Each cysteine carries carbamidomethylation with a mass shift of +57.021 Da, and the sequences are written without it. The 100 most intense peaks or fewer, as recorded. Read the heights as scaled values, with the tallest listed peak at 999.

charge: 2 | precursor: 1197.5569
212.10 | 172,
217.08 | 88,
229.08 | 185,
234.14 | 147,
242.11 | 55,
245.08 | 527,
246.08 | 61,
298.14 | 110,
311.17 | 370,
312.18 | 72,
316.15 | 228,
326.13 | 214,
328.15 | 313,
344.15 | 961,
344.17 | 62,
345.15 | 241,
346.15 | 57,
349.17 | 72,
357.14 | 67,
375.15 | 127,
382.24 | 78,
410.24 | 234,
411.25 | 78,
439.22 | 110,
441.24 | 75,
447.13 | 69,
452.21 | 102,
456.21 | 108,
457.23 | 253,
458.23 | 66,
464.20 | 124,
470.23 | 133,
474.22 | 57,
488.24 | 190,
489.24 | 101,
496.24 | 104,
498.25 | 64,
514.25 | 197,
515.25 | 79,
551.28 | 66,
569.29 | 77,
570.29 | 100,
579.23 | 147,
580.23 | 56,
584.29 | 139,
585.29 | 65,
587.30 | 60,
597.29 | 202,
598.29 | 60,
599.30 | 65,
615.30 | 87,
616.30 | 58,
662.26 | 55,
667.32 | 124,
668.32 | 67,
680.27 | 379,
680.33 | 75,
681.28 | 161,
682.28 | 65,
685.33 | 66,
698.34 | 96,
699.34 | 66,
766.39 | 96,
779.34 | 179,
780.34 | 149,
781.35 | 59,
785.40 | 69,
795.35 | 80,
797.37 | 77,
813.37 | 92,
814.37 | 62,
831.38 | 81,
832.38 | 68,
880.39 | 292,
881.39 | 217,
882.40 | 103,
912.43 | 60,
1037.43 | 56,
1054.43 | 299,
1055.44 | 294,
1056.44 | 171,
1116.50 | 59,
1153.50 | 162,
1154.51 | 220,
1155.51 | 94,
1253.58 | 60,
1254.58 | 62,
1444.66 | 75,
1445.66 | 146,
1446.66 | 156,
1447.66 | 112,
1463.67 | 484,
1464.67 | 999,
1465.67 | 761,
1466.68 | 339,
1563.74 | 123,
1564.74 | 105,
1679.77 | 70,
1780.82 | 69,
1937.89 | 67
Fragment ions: y10 = 1154.51 | y11 = 1253.58 | y13 = 1464.67 | y14 = 1563.74 | y18 = 1937.89 | b2 = 245.08 | b3 = 344.15 | b4 = 457.23 | b5 = 514.25 | b6 = 615.30 | b8 = 831.38 | y9-H2O = 1037.43 | y13-H2O = 1446.66 | b3-H2O = 326.13 | b4-H2O = 439.22 | b5-H2O = 496.24 | b6-H2O = 597.29 | b7-H2O = 698.34 | b8-H2O = 813.37 | b9-H2O = 912.43 | a2 = 217.08 | a3 = 316.15 | a6 = 587.30 | VPN internal = 311.17 | GTTD internal = 375.15 | VPNV internal = 410.24 | TDDD internal = 447.13 | b2+i = 246.08 | VPN internal+i = 312.18 | b3+i = 345.15 | b3+2i = 346.15 | VPNV internal+i = 411.25 | b4+i = 458.23 | b5+i = 515.25 | b6-H2O+i = 598.29 | b6+i = 616.30 | b7-H2O+i = 699.34 | b8-H2O+i = 814.37 | b8+i = 832.38 | y10+i = 1155.51 | y11+i = 1254.58 | y13-H2O+i = 1447.66 | y13+i = 1465.67 | y13+2i = 1466.68 | y14+i = 1564.74
Assignment: (ac)-SDVLGTTDVPNVVM(ox)TVTDDDSR (0.40)

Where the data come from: The biological material was derived from Prevotella intermedia ATCC 25611 = DSM 20706. The sample: strain: ATCC 25611. The digest was prepared with trypsin. MS instrument: Orbitrap Fusion Lumos.